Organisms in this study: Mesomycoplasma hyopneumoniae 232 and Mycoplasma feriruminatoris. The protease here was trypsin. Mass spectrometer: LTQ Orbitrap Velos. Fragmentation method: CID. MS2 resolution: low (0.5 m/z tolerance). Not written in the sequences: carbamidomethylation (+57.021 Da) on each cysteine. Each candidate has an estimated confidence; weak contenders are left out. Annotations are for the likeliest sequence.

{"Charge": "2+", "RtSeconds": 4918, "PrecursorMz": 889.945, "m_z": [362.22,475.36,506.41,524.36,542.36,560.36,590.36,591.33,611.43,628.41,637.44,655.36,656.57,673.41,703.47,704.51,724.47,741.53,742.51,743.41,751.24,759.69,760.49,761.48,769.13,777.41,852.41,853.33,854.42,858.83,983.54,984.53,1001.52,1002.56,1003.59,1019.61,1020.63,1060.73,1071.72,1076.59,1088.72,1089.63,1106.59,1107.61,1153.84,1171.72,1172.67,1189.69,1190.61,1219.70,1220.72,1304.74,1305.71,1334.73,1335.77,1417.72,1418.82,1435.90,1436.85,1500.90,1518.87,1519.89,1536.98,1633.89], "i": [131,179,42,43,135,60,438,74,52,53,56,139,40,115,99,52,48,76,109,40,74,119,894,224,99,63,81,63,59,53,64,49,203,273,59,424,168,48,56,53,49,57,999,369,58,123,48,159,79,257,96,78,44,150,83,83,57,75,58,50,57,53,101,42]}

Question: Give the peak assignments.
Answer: y3 +TNK 362.22, y4 +L 475.36, y5 +D 590.36, y6 +I 703.47, y7 +G 760.49, y9 +QM 1019.61, y10 +S 1106.59, y11 +L 1219.70, y12 +D 1334.73, y13 +T 1435.90, y14 +T 1536.98, y14 2+ 769.13, b5 560.36, b6 +L 673.41, b10 1076.59, b11 +I 1189.69, b12 +D 1304.74, b13 +L 1417.72, y10-H2O 1088.72, y10-NH3 1089.63, b5-H2O 542.36, b6-H2O 655.36, b9-H2O 1001.52, b11-H2O 1171.72, b14-H2O 1500.90, y7-H2O or b7-H2O 742.51, y9-NH3 or b9-NH3 1002.56, y5 M+1 591.33, y6 M+1 704.51, y7 M+1 761.48, y9 M+1 1020.63, y10 M+1 1107.61, b11 M+1 1190.61, y11 M+1 1220.72, b12 M+1 1305.71, y12 M+1 1335.77, y13 M+1 1436.85

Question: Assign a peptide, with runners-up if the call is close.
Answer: LETTDLSQMGIDLTNK (confidence 99%)